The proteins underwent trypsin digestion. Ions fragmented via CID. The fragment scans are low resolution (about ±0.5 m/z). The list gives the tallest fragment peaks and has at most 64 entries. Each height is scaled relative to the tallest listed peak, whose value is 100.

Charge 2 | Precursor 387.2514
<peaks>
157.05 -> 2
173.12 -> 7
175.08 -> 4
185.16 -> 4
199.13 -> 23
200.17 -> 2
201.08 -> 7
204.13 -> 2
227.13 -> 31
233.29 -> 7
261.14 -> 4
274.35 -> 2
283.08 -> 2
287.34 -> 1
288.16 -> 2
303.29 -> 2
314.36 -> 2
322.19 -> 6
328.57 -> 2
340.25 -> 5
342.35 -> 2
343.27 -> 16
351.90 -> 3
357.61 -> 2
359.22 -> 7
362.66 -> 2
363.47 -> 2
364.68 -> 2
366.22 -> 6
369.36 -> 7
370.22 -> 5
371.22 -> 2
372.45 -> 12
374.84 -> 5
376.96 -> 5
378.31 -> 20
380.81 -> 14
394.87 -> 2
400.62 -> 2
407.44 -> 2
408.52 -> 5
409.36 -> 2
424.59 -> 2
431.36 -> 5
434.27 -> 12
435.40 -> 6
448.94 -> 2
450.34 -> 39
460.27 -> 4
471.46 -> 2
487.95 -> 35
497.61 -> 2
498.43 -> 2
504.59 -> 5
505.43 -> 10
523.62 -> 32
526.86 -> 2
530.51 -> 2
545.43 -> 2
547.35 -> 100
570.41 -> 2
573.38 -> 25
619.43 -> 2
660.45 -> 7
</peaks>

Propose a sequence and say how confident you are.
{"LILMVGK": 0.95}

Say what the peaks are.
199.13: a2
204.13: y2
227.13: b2
303.29: y3
340.25: b3
378.31: parent-H2O 2+
434.27: y4
547.35: y5
570.41: b5
660.45: y6

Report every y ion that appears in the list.
y2, y3, y4, y5 and y6.